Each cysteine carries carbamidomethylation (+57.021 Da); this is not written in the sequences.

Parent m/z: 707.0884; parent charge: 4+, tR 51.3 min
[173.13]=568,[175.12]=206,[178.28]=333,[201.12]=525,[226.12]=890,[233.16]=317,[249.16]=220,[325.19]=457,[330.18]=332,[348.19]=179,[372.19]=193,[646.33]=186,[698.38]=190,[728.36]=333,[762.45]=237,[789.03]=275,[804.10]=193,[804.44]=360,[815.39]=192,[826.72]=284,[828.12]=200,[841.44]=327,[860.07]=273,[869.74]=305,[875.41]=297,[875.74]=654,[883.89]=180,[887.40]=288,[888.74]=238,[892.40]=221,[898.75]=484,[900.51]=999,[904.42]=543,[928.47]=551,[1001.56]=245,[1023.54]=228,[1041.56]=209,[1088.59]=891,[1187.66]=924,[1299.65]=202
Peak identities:
y25³⁺: 875.74
a2: 173.13
b8: 928.47
b2: 201.12
b3-H2O: 330.18
y24³⁺: 826.72
y23³⁺: 789.03
b9-H2O: 1023.54
b9: 1041.56
y1: 175.12
internal-IGSN: 372.19
y18-H2O²⁺: 883.89
b3: 348.19
Likeliest peptide: ISFLACHVISIGSNIGASSPDANSNNR + an aluminium ion in place of three protons (+23.958 Da) (site open) (prob. 40%)
Neutral mass: 2824.324 Da

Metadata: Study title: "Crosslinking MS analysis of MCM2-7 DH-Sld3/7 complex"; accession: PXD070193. The sample comes from Saccharomyces cerevisiae. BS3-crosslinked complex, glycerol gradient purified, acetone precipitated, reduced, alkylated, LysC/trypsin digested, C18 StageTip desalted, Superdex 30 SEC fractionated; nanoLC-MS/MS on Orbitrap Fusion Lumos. For digestion, trypsin was used. Measured on Orbitrap Fusion Lumos.